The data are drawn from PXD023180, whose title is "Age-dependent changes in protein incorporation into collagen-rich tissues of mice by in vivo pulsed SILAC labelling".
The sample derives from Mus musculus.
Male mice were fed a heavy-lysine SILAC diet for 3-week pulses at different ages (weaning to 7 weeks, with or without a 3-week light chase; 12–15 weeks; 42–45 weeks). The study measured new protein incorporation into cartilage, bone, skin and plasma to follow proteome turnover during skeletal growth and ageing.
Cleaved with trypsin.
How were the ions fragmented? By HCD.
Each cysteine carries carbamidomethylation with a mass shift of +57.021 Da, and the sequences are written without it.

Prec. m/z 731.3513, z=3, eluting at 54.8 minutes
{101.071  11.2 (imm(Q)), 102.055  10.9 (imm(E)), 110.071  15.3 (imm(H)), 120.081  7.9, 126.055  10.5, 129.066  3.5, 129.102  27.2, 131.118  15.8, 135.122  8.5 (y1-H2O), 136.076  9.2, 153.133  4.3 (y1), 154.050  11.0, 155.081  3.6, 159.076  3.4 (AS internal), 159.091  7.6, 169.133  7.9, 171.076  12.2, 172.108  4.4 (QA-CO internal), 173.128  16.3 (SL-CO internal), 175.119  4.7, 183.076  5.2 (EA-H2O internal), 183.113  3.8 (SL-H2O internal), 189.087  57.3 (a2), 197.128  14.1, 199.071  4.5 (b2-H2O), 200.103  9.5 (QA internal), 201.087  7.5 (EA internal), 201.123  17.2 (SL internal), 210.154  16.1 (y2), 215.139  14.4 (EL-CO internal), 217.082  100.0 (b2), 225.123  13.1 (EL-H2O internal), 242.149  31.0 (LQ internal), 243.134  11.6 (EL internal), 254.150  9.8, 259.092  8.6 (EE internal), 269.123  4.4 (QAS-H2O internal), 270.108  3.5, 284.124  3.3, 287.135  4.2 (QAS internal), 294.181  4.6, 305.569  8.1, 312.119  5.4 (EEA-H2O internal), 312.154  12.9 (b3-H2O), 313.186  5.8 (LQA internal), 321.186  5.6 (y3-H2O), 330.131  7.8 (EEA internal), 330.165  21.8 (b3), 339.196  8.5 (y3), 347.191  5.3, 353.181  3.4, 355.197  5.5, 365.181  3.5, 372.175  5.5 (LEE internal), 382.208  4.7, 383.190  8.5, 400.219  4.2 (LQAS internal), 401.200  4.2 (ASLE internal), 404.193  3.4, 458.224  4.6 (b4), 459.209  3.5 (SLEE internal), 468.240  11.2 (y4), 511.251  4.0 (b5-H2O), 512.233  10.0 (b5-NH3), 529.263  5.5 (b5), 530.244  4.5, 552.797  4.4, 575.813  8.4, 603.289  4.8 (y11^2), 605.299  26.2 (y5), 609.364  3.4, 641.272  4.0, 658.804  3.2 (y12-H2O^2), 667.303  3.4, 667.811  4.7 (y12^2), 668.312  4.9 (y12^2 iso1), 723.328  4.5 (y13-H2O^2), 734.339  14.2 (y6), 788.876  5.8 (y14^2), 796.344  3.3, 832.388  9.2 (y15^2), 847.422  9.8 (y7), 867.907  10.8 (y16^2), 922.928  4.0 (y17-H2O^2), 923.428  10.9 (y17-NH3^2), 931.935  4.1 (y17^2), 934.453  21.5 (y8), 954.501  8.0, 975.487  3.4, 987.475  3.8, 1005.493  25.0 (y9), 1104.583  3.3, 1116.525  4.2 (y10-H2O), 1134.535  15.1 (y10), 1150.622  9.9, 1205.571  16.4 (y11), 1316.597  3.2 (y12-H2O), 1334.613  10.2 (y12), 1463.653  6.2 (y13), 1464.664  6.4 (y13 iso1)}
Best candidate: SELQASLEEAEASLEHEEGK[Label:13C(6)]
Confidence: 99%
Molecular formula: C84[13C]6H144N24O39
Error: +4.4 ppm
Intensity explained: 74%
Precursor neutral mass: 2191.032 Da
Residues the ladder does not order: S1-E2